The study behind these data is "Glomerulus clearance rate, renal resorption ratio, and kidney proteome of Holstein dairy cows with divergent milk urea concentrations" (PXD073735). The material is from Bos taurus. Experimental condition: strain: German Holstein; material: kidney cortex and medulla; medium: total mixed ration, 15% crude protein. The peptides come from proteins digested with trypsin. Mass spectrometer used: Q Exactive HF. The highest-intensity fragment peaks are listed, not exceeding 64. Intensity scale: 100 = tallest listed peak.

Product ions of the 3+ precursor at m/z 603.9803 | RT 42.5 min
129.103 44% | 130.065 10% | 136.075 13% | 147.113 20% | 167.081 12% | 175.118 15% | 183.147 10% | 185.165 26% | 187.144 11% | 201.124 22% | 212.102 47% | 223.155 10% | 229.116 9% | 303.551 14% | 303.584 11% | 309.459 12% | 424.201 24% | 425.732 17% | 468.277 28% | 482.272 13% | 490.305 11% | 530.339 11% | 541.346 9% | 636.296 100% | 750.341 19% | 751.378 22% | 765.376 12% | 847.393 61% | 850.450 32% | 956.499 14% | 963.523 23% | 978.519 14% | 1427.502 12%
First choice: VIHKDWALPNPSW(diox)SK - speculative
Annotated peaks:
m/z 129.103: y1-H2O
m/z 147.113: y1
m/z 185.165: a2
m/z 212.102: internal PN
m/z 424.201: y7++
m/z 425.732: b7++
m/z 482.272: b8++
m/z 636.296: y5
m/z 750.341: y6
m/z 847.393: y7
m/z 850.450: b7